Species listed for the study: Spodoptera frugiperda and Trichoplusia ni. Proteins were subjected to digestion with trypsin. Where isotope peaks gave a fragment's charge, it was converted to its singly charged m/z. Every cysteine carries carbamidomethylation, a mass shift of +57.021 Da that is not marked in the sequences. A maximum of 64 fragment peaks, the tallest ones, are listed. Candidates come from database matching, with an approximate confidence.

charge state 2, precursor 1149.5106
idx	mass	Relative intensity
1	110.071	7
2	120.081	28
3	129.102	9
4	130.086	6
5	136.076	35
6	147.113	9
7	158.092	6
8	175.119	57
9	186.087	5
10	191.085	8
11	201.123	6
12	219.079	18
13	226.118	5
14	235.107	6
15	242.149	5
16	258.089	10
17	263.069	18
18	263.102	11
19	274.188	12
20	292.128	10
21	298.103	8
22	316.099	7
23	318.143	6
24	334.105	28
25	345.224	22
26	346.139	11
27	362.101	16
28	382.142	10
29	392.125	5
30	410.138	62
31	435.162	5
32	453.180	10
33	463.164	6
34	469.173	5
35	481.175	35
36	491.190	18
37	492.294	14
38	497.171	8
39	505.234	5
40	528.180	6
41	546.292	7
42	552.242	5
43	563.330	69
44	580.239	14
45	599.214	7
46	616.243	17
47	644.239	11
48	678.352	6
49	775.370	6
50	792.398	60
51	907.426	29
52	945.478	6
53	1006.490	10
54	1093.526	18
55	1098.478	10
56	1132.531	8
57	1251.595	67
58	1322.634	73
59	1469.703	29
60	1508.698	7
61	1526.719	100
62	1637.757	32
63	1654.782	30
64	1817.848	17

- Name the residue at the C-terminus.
  R = arginine.

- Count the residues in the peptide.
  21 residues in total.

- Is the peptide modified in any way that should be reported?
  Affirmative: oxidation on M3.

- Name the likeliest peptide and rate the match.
  FDM(ox)AYQGFATGSVDNDAFAVR [very strong]

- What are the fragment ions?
  1526.72,y15+
1322.63,y13+
563.33,y5+
1251.60,y12+
410.14,b3+
792.40,y7+
175.12,y1+
481.18,b4+
136.08,imm Y
1637.76,y16-NH3+
1654.78,y16+
907.43,y8+
1469.70,y14+
334.11,internal-DM(ox)A
120.08,imm F
345.22,y3+
263.07,internal-DM(ox)
219.08,internal-M(ox)A
1093.53,y10+
1817.85,y17+
616.24,a5+
580.24,b5-CH4SO+
492.29,y4+
274.19,y2+
644.24,b5+
346.14,b3-CH4SO+
263.10,b2+
292.13,internal-YQ
1006.49,y9+
453.18,a4+
382.14,a3+
191.09,internal-M(ox)A-CO
497.17,internal-DM(ox)AY
1132.53,y11-H2O+
463.16,b4-H2O+
235.11,a2+
678.35,y6+
775.37,y7-NH3+
158.09,y1-NH3+
392.13,b3-H2O+
186.09,internal-QG